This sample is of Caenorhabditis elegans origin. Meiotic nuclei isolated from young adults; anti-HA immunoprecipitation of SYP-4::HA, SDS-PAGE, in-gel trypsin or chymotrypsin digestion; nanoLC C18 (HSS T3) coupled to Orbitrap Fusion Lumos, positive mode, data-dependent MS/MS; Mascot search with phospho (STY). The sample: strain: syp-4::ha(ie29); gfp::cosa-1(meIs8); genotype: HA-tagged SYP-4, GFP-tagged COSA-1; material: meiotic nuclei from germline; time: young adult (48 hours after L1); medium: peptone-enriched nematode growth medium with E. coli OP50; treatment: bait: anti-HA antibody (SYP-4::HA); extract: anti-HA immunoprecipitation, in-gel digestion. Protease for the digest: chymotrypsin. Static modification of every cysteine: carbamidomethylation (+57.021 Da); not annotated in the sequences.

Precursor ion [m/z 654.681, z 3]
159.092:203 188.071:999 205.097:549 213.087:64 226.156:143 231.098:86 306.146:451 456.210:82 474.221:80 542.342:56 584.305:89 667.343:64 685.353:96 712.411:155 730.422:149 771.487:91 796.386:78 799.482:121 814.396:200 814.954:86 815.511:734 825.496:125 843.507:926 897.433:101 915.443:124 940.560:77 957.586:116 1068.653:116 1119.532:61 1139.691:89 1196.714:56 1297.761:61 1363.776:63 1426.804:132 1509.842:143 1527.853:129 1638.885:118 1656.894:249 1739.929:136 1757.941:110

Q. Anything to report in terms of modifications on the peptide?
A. No, none to report.

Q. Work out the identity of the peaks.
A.
m/z 159.092: imm W
m/z 205.097: y1
m/z 213.087: TE-H2O internal
m/z 226.156: PK internal
m/z 231.098: TE internal
m/z 306.146: y2
m/z 542.342: b4
m/z 584.305: PKAGTE internal
m/z 667.343: y12²⁺
m/z 712.411: b6-H2O
m/z 730.422: b6
m/z 815.511: a7
m/z 825.496: b7-H2O
m/z 843.507: b7
m/z 940.560: b8
m/z 1068.653: b9
m/z 1119.532: y10
m/z 1139.691: b10
m/z 1196.714: b11
m/z 1297.761: b12
m/z 1426.804: b13
m/z 1509.842: b14-H2O
m/z 1527.853: b14
m/z 1638.885: b15-H2O
m/z 1656.894: b15
m/z 1739.929: b16-H2O
m/z 1757.941: b16

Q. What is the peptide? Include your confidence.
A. KREKSTIPKAGTETETW
Est. probability: 99%
Runners-up: n/a

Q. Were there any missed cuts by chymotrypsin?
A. Zero.

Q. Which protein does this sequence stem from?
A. Probable holocytochrome-c-type synthase (cchl-1, P53703), residues 91 to 107.

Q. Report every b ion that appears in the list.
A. b4, b6, b7, b8, b9, b10, b11, b12, b13, b14, b15 and b16.

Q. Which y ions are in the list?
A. y1, y2, y10 and y12.